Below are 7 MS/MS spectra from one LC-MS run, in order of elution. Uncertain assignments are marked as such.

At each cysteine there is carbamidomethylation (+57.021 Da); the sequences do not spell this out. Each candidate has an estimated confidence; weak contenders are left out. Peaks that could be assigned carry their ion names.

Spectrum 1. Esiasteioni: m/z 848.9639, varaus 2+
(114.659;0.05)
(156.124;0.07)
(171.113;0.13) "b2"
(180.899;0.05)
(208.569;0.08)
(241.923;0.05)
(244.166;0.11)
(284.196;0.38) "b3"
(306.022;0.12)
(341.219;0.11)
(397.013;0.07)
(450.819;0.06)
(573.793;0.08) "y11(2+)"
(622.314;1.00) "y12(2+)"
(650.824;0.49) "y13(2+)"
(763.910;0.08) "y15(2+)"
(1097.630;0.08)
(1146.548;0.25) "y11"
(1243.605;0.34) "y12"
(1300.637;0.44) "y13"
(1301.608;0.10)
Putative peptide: AVILGPPGSGKGTVCQR [strong]

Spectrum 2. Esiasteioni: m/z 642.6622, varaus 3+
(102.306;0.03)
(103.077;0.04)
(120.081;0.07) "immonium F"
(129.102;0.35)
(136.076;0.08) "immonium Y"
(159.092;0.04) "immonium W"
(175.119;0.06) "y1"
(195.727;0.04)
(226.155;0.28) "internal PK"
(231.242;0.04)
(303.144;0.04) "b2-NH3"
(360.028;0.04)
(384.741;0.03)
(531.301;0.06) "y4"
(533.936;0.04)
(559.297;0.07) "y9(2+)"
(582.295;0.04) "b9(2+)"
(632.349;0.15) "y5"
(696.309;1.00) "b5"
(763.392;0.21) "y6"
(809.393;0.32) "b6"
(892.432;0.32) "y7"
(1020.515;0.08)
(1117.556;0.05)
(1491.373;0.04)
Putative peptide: YRNFDIPKEMTGIWR [very strong]

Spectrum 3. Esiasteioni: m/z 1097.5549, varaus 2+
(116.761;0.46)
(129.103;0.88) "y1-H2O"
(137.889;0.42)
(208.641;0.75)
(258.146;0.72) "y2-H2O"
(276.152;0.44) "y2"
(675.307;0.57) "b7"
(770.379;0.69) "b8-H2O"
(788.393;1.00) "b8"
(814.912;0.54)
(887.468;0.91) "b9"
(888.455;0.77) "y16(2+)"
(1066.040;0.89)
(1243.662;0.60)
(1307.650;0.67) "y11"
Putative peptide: ATMDAGKLVSDEM(+15.99)VVELIEK [weak]

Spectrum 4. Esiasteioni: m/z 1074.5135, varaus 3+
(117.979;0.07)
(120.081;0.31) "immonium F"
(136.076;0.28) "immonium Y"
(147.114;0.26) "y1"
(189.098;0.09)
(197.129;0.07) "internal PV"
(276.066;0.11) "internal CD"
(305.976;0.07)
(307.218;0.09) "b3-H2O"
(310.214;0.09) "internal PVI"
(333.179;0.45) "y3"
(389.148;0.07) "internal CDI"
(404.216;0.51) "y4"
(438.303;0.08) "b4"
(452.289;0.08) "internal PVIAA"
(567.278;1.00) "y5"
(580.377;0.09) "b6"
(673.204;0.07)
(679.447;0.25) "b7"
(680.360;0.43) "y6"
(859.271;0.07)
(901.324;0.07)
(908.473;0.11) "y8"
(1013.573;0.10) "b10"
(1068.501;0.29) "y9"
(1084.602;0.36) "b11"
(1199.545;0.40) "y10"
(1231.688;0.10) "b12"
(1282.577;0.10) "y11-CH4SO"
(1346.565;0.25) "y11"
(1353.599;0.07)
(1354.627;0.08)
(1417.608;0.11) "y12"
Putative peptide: KPVIAAVNGYAFGGGCELAM(+15.99)MCDIIYAGEK [very strong]

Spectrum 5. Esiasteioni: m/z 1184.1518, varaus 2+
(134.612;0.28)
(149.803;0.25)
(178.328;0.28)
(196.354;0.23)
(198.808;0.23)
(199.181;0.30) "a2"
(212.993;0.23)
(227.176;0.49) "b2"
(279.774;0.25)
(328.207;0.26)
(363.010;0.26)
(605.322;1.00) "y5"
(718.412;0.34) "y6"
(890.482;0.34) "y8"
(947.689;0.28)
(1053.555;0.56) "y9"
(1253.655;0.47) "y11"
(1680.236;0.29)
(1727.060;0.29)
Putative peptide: IILGGFSQGGALSLYTALTTQQK [strong]

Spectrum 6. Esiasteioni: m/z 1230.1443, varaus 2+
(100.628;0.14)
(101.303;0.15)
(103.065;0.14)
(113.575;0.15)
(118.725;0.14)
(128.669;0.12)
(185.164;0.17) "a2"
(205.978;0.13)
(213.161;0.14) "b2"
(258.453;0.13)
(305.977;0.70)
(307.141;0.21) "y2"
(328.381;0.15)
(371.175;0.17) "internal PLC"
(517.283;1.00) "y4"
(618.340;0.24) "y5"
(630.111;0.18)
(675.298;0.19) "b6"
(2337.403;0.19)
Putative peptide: LVSDEMVVELIEKNLETPLCK [strong]

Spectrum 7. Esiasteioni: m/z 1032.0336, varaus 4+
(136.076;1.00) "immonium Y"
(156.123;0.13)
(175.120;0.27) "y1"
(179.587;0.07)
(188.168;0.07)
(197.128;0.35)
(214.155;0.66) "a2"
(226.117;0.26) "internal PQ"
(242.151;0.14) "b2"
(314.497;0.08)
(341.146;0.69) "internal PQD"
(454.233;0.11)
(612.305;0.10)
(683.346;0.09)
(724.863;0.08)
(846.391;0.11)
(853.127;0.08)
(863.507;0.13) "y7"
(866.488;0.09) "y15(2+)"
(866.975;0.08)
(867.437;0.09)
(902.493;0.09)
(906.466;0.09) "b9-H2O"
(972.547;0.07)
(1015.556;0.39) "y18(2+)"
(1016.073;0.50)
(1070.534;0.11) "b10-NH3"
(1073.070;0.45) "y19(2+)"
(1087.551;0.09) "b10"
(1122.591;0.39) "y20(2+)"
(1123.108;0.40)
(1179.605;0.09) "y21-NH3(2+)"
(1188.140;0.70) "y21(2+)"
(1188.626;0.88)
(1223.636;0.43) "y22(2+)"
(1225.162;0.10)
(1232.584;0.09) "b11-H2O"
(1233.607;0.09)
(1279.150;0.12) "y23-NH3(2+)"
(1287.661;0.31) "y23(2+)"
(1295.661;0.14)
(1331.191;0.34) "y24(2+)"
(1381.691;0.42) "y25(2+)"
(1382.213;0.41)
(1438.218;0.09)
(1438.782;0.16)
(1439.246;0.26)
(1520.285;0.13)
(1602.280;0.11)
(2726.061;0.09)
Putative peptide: QLPQDLGTAYYLTSQAMVDNLALRDGQEGITAFLQKR [strong]

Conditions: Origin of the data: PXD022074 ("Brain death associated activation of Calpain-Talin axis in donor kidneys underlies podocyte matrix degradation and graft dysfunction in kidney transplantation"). In terms of species, the sample is from Homo sapiens. The sample: run type: fraction series; material: kidney cortex biopsy, pooled; fraction: gel slice 18. The digesting enzyme was trypsin. Recorded on Q Exactive HF.